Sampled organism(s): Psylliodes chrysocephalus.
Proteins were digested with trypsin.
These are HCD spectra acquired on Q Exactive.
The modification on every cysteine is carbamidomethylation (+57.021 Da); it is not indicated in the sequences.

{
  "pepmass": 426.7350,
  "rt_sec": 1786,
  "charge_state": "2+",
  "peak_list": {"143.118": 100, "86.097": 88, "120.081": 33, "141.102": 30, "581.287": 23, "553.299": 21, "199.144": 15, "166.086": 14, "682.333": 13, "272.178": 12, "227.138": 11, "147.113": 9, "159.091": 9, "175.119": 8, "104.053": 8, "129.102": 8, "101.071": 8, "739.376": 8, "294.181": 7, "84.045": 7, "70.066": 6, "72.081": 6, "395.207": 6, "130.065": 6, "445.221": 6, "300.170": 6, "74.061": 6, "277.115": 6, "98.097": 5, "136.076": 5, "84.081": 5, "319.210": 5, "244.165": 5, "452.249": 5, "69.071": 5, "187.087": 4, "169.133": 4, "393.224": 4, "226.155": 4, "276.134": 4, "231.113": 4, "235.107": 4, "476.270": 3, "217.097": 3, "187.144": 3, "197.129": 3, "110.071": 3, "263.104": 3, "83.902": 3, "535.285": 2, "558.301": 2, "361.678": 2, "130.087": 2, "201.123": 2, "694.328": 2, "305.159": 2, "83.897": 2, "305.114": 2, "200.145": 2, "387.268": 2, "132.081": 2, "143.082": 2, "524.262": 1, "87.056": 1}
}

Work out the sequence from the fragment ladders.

The precursor at m/z 426.7350 with charge 2+ has a neutral mass of 851.455 Da.

y series, C-terminal end first, starting from the mass of water plus a proton (19.018):
y1 147.113: +128.095 = K
y2 294.181: +147.068 = F
y4 452.249: +158.068 = tentatively A + S, or G + T, order unknown
y5 553.299: +101.050 = T
y6 739.376: +186.077 = W
The gap from the last y ion to the whole peptide (MH+) is 113.09, which corresponds to L/I

These steps get as far as LWT[158.068]FK, leaving the gaps open. Any L could be I.

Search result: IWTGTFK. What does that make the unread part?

158.068 = GT (calculated 158.069)
The whole peptide comes to 851.454 Da, against 851.455 measured.

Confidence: very high
Peak labels: immonium T at 74.061 | immonium K-NH3 at 84.081 | immonium L/I at 86.097 | immonium F at 120.081 | y1-H2O at 129.102 | y1-NH3 at 130.087 | y1 at 147.113 | immonium W at 159.091 | a2 at 272.178 | y2 at 294.181 | b2 at 300.170 | y6-NH3 2+ at 361.678 | y4 at 452.249 | y5-H2O at 535.285 | y5 at 553.299 | y6 at 739.376